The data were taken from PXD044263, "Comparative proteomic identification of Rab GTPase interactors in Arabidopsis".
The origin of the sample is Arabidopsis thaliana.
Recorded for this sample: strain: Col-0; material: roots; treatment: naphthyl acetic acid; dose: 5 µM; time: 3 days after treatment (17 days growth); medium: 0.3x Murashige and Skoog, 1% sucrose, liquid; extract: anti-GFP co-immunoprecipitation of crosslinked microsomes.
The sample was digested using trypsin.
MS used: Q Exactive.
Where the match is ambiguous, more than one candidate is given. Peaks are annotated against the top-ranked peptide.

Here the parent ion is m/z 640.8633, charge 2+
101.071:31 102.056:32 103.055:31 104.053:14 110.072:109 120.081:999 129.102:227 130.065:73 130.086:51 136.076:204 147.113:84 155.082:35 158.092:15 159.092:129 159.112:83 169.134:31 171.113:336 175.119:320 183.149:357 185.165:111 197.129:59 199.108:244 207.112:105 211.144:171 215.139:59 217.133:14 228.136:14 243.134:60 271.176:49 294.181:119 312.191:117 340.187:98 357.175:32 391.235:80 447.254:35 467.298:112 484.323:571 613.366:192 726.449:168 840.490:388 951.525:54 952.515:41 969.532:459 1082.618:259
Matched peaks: 484.32 y4, 969.53 y8, 840.49 y7, 183.15 int PL-CO, 171.11 a2, 175.12 y1, 1082.62 y9, 199.11 b2, 613.37 y5, 211.14 int PL, 726.45 y6, 294.18 b3-H2O, 312.19 b3, 467.30 y4-NH3, 340.19 int PLE, 243.13 int LE, 197.13 int PV, 215.14 int LE-CO, 951.53 y8-H2O, 271.18 y2-NH3, 952.52 y8-NH3, 102.06 imm. E, 357.18 int LEN, 169.13 int PV-CO, 158.09 y1-NH3, 228.14 int NL
Peptide: TPLENLEPVLR, high, 99%
Modifications: none
Precursor mass error: -1.2 ppm
Bonds covered: 7 of 10
Precursor neutral mass: 1279.712 Da